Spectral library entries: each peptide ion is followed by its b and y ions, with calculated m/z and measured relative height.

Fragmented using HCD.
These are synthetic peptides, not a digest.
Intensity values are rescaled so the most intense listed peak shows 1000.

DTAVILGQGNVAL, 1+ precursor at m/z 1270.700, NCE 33
217.082, 26 = b2
288.119, 322 = b3
387.187, 1000 = b4
500.271, 622 = b5
601.330, 21 = y6
613.356, 181 = b6
658.352, 62 = y7
670.377, 76 = b7
771.436, 52 = y8
798.436, 42 = b8
855.457, 82 = b9
884.520, 16 = y9
969.500, 19 = b10
1068.568, 62 = b11

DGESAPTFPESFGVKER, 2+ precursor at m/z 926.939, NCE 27
173.056, 25 = b2
175.119, 58 = y1
302.098, 112 = b3
304.162, 31 = y2
389.130, 75 = b4
432.257, 65 = y3
460.167, 124 = b5
524.775, 45 = y9++
588.346, 45 = y5
598.309, 72 = y10++
648.833, 12 = y11++
658.268, 37 = b7
697.359, 1000 = y12++
732.878, 143 = y13++
735.415, 28 = y6
776.394, 106 = y14++
805.336, 70 = b8
822.447, 66 = y7
840.915, 16 = y15++
869.426, 157 = y16++
951.489, 42 = y8
1048.542, 738 = y9
1195.611, 86 = y10
1296.658, 45 = y11
1393.711, 350 = y12

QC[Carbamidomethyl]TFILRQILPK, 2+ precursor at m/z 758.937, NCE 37
147.113, 280 = y1
244.166, 1000 = y2
289.096, 156 = b2
357.250, 47 = y3
390.144, 48 = b3
460.245, 25 = b7++
524.274, 59 = b8++
537.213, 31 = b4
650.297, 18 = b5
754.493, 62 = y6
867.577, 101 = y7
919.482, 89 = b7
980.661, 101 = y8
1047.540, 145 = b8
1127.730, 110 = y9
1160.625, 179 = b9
1273.708, 221 = b10
1388.808, 43 = y11

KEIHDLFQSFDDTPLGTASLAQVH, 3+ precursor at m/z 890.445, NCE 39
156.077, 1000 = y1
255.145, 215 = y2
258.145, 37 = b2
312.161, 34 = b5++
368.703, 17 = b6++
371.229, 46 = b3
383.204, 87 = y3
454.241, 133 = y4
506.267, 23 = b8++
508.288, 109 = b4
567.325, 35 = y5
623.315, 137 = b5
623.317, 137 = b10++
654.357, 69 = y6
725.394, 58 = y7
736.399, 107 = b6
883.463, 171 = y9
883.467, 171 = b7
996.547, 39 = y10
1011.526, 63 = b8
1093.600, 51 = y11
1098.558, 27 = b9

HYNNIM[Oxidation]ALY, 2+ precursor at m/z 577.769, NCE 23
182.081, 377 = y1
295.165, 175 = y2
321.653, 44 = b5++
366.202, 31 = y3
395.171, 869 = b6++
430.690, 791 = b7++
513.238, 19 = y4
529.215, 31 = b4
642.299, 167 = b5
789.335, 295 = b6
860.372, 1000 = b7
973.456, 306 = b8

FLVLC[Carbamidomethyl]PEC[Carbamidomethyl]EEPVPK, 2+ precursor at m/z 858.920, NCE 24
147.113, 8 = y1
244.166, 282 = y2
261.160, 620 = b2
343.234, 6 = y3
360.228, 634 = b3
440.287, 110 = y4
473.312, 174 = b4
542.753, 110 = y9++
569.329, 33 = y5
622.768, 261 = y10++
633.343, 186 = b5
679.310, 99 = y11++
698.372, 18 = y6
728.844, 125 = y12++
730.396, 5 = b6
785.386, 15 = y13++
858.403, 44 = y7
859.438, 201 = b7
987.445, 23 = y8
1019.469, 5 = b8
1084.498, 1000 = y9
1148.511, 9 = b9
1244.529, 473 = y10
1277.554, 29 = b10
1357.613, 276 = y11
1374.607, 4 = b11
1456.681, 77 = y12
1473.675, 49 = b12
1569.765, 1 = y13
1570.728, 1 = b13

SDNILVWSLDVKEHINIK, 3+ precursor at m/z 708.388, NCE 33
147.113, 579 = y1
203.066, 449 = b2
260.197, 302 = y2
317.109, 794 = b3
374.240, 282 = y3
430.193, 429 = b4
543.277, 127 = b5
624.383, 259 = y5
648.370, 411 = y11++
741.409, 1000 = y12++
753.425, 245 = y6
790.943, 456 = y13++
847.485, 813 = y14++
881.520, 334 = y7
904.027, 84 = y15++
980.589, 236 = y8
1095.616, 283 = y9
1208.700, 125 = y10
1295.732, 311 = y11

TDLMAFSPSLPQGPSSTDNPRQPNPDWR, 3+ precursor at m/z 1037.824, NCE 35
175.119, 139 = y1
217.082, 192 = b2
330.166, 248 = b3
344.164, 64 = y5++
361.198, 1000 = y2
461.206, 24 = b4
476.225, 7 = y3
532.244, 33 = b5
573.278, 48 = y4
640.318, 107 = y10++
679.312, 9 = b6
766.344, 8 = b7
784.374, 93 = y6
835.388, 10 = y14++
883.914, 18 = y15++
912.425, 72 = y16++
912.432, 72 = y7
1024.980, 125 = y18++
1081.522, 16 = y19++
1125.038, 10 = y20++
1165.586, 40 = y9
1173.565, 91 = y21++
1217.081, 41 = y22++
1279.629, 47 = y10
1290.615, 27 = y23++
1326.134, 15 = y24++
1391.654, 9 = y25++

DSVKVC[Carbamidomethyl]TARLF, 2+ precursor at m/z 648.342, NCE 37
166.086, 58 = y1
203.066, 220 = b2
279.170, 35 = y2
302.135, 32 = b3
384.197, 8 = y6++
430.230, 29 = b4
435.271, 47 = y3
497.779, 301 = y8++
506.309, 79 = y4
509.261, 61 = b9++
529.298, 126 = b5
547.313, 37 = y9++
565.803, 8 = b10++
590.829, 26 = y10++
607.356, 187 = y5
689.329, 12 = b6
767.387, 956 = y6
790.376, 7 = b7
861.413, 5 = b8
866.455, 1000 = y7
994.550, 401 = y8
1017.515, 4 = b9
1093.619, 33 = y9

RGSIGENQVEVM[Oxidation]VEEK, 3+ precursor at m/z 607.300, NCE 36
147.113, 639 = y1
203.103, 128 = y3++
276.155, 136 = y2
301.162, 106 = b3
405.198, 148 = y3
414.246, 595 = b4
421.709, 135 = b8++
471.267, 610 = b5
504.266, 152 = y4
600.310, 1000 = b6
714.353, 412 = b7
750.370, 339 = y6
842.411, 726 = b8
879.413, 553 = y7
978.481, 107 = y8

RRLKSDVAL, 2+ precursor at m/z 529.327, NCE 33
132.102, 37 = y1
203.139, 82 = y2
378.727, 1000 = b6++
428.262, 169 = b7++
463.780, 201 = b8++

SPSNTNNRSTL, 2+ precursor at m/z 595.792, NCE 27
132.102, 37 = y1
185.092, 228 = b2
233.150, 93 = y2
272.124, 181 = b3
386.167, 260 = b4
487.215, 67 = b5
530.244, 276 = b10++
552.276, 1000 = y10++
704.369, 262 = y6
805.416, 480 = y7
919.459, 309 = y8
1006.491, 557 = y9

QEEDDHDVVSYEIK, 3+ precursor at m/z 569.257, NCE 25
147.113, 113 = y1
258.108, 51 = b2
260.197, 292 = y2
320.171, 74 = y5++
369.705, 83 = y6++
389.239, 55 = y3
435.149, 81 = b7++
484.683, 21 = b8++
545.282, 85 = y9++
552.303, 163 = y4
602.796, 277 = y10++
639.335, 1000 = y5
660.309, 416 = y11++
723.786, 22 = b12++
724.831, 610 = y12++
738.403, 446 = y6
789.352, 170 = y13++
837.472, 188 = y7